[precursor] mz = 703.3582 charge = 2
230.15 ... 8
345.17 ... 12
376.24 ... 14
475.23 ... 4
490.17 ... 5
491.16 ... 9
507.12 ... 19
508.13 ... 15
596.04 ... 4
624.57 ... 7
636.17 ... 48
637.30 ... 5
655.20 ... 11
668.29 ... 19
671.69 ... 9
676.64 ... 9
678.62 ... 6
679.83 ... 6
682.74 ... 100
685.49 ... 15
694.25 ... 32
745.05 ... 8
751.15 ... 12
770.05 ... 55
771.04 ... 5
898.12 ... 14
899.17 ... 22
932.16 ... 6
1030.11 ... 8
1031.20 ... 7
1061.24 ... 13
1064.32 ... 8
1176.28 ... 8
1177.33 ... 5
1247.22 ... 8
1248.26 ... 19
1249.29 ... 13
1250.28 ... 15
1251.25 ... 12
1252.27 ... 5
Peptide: [+229.1629]-DYFDEMK[+229.1629]
Estimated probability: 99%
Other possibilities: none in contention
Modified residues: a TMT 6/10/11-plex tag on the N-terminus and a TMT 6/10/11-plex tag on K7 | Molecular formula: C58[13C]8H98N10[15N]2O19S | Calculated monoisotopic mass: 1404.7001 Da | Mass error: +1.2 ppm | Share of listed intensity explained: 44% | Bonds covered: 6 of 6 | Taxon: Mus musculus | Neutral mass: 1404.702 Da
Fragment assignments: [(345.17, "b1"), (376.24, "y1 or y4^2"), (507.12, "y2"), (636.17, "y3"), (655.20, "b3"), (694.25, "parent-18^2"), (751.15, "y4"), (770.05, "b4"), (771.04, "b4+i"), (898.12, "y5"), (899.17, "b5"), (1030.11, "b6"), (1061.24, "y6")]

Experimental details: Sample organism: Mus musculus. Peptides were produced with trypsin as the protease. Dissociation method: CID. Fragment tolerance: 0.5 m/z.